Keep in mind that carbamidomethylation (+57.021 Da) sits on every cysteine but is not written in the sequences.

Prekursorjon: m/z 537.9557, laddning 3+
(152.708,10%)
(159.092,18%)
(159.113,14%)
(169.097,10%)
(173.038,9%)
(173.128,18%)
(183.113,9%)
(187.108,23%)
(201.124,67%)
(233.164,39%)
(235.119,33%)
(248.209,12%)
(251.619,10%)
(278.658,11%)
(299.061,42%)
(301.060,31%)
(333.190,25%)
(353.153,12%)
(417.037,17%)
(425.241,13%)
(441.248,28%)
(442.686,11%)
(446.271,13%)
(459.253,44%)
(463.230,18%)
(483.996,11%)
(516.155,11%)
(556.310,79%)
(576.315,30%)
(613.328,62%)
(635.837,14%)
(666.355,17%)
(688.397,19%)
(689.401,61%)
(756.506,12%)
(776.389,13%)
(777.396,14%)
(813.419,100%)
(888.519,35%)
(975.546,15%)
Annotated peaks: 459.253 (y5); 556.310 (y6 +P); 278.658 (y6²⁺); 613.328 (y7 +G); 776.389 (y8 +Y); 463.230 (b4); 576.315 (b5 +L); 689.401 (b6 +L); 187.108 (y2-NH3); 441.248 (y5-H2O); 201.124 (a2); 235.119 (internal PH)
Ranked matches:
- DLPHLLFYGPPGTGK [99%]
Mods: none | Chemical formula: C77H114N18O20 | Monoisotopic mass: 1610.8457 Da | Intensity explained: 46% | Backbone bonds with an ion: 7 of 14 | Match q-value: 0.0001 | Protein: Replication factor C subunit 4 (rfc-4, P53016) | Location: 47-61 | Taxon: Caenorhabditis elegans | Observed mass: 1610.845 Da | Stretches of unproven order: D1-H4, P11-K15

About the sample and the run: Species sampled: Caenorhabditis elegans. Sample details: material: whole worm lysate, RNA bait pulldown; time: gravid adult; medium: NGM plates with E. coli HB101. Peptides were produced with trypsin as the protease. The mass spectrometer was Q Exactive. These are deconvoluted peaks, so an ion of higher charge, the precursor included, can appear at its 1+ m/z.